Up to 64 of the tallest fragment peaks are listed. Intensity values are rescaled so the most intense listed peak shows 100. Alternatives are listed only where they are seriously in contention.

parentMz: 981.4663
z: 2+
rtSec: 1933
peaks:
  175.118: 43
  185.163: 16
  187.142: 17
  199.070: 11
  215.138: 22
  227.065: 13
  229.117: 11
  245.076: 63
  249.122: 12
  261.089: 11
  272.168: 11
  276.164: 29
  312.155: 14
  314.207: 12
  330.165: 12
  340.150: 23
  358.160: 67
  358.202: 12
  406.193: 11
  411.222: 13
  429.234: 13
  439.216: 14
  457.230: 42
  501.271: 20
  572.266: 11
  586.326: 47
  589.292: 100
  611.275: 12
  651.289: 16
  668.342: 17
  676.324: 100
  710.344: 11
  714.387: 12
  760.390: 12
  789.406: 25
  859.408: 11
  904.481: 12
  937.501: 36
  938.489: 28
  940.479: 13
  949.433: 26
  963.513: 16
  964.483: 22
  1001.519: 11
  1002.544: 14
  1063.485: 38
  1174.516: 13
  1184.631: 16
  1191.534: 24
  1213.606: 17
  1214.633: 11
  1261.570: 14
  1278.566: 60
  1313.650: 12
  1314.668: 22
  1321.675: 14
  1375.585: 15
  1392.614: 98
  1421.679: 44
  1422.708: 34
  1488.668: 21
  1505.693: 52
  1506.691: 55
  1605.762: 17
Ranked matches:
1) EDIVLNSQNC(cam)ISPSETR | 0.99
Formula: C79H132N24O32S
Mass error: +1.0 ppm
Intensity explained: 59%
Bonds covered: 13 of 16
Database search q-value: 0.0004
Precursor neutral mass: 1960.918 Da
Order not shown by the fragments: E1-D2, P13-E15
Fragment assignments:
- y1+, 175.118
- b2-H2O+, 227.065
- int. DI, 229.117
- b2+, 245.076
- y2+, 276.164
- a3+, 330.165
- b3-H2O+, 340.150
- b3+, 358.160
- a4+, 429.234
- b4-H2O+, 439.216
- b4+, 457.230
- y5-NH3+, 572.266
- y5+, 589.292
- y6+, 676.324
- y7+, 789.406
- y8+, 949.433
- y9+, 1063.485
- y10-NH3+, 1174.516
- y10+, 1191.534
- y11+, 1278.566
- y12-NH3+, 1375.585
- y12+, 1392.614
- y13-NH3+, 1488.668
- y13+, 1505.693
- y13+ M+1, 1506.691

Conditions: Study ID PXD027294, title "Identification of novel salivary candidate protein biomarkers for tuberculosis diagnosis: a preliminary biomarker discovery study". Taxon: Homo sapiens. Recorded for this sample: material: saliva. Digestion protease: trypsin. Spectra were acquired by HCD fragmentation; the instrument was Q Exactive.